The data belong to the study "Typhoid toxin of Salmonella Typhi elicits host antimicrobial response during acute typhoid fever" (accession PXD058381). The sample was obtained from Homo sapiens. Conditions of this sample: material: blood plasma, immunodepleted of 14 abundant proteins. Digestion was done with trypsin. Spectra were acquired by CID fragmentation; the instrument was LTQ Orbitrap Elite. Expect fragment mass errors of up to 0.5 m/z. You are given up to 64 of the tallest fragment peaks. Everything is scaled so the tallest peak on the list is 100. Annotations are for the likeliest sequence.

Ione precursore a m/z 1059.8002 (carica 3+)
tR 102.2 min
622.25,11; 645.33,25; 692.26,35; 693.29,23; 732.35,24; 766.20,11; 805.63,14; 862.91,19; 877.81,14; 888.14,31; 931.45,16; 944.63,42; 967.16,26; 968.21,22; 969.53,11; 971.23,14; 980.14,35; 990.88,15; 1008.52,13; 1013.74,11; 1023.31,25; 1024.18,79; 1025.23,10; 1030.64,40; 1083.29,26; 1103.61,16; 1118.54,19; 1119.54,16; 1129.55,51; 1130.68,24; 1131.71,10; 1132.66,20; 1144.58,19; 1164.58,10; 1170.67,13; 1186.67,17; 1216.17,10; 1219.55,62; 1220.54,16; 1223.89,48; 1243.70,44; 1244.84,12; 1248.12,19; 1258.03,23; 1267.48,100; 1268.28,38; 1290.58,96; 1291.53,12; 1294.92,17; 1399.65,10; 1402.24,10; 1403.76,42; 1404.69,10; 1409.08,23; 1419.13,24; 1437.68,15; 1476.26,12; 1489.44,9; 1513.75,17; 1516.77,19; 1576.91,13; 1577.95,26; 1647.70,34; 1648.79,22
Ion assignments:
645.33  y7
692.26  b6
732.35  y8
766.20  b13 2+
888.14  b15 2+
944.63  b16 2+
980.14  b17 2+
1030.64  b18 2+
1103.61  b10
1118.54  y11
1119.54  y11 isotope
1219.55  y12
1220.54  y12 isotope
1223.89  b21 2+
1267.48  b22 2+
1290.58  y13
1291.53  y13 isotope
1399.65  b25-H2O 2+
1403.76  y14
1404.69  y14 isotope
1513.75  b13-NH3
1516.77  y15
1647.70  y16
1648.79  y16 isotope
Peptide matches: {"ADDKVYPGEQYTYMLLATEEQSPGEGDGN": 0.90}
Formula: C136H201N33O53S
Theoretical neutral mass: 3176.3768 Da
Bonds covered: 10 of 28
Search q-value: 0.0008
Source protein: Ceruloplasmin (CP, P00450)
Residues: 145-173
Organism: Homo sapiens
Observed mass: 3176.379 Da
Peptide ends: one end was not made by the enzyme
Order not fixed by the main ion series: A1-Y6, P7-Q10, Y11-Y13, E19-Q21, P23-N29